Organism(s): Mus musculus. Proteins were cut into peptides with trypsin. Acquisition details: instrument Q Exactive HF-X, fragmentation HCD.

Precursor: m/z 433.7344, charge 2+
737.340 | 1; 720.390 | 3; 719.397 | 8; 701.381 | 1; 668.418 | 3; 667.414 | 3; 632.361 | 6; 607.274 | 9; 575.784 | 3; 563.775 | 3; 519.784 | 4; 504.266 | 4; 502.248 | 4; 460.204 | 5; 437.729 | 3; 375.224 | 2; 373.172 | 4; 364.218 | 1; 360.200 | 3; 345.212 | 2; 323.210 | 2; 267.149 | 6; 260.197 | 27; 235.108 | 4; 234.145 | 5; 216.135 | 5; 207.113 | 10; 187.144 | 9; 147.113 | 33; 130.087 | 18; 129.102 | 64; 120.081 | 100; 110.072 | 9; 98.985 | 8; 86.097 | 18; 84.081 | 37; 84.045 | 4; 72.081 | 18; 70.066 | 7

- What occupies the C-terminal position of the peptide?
  Lysine, i.e. K.

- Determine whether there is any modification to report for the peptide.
  No reportable modification.

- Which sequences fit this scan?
  FSKEDLK
Match confidence: 0.99

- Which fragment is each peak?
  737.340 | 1 ?; 720.390 | 3 ?; 719.397 | 8 y6; 701.381 | 1 y6-H2O; 668.418 | 3 ?; 667.414 | 3 ?; 632.361 | 6 y5; 607.274 | 9 b5; 575.784 | 3 ?; 563.775 | 3 ?; 519.784 | 4 ?; 504.266 | 4 y4; 502.248 | 4 ?; 460.204 | 5 int SKED; 437.729 | 3 ?; 375.224 | 2 y3; 373.172 | 4 int KED; 364.218 | 1 ?; 360.200 | 3 y6(2+); 345.212 | 2 ?; 323.210 | 2 ?; 267.149 | 6 ?; 260.197 | 27 y2; 235.108 | 4 b2; 234.145 | 5 ?; 216.135 | 5 int SK; 207.113 | 10 a2; 187.144 | 9 ?; 147.113 | 33 y1; 130.087 | 18 y1-NH3; 129.102 | 64 y1-H2O; 120.081 | 100 imm F; 110.072 | 9 ?; 98.985 | 8 ?; 86.097 | 18 imm L/I; 84.081 | 37 imm K-NH3; 84.045 | 4 imm E-H2O; 72.081 | 18 ?; 70.066 | 7 ?

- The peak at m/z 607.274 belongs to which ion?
  Assignment for m/z 607.274: b5, i.e. the first 5 residues (FSKED), charge 1+.

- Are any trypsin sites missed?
  It contains 1, located after K3.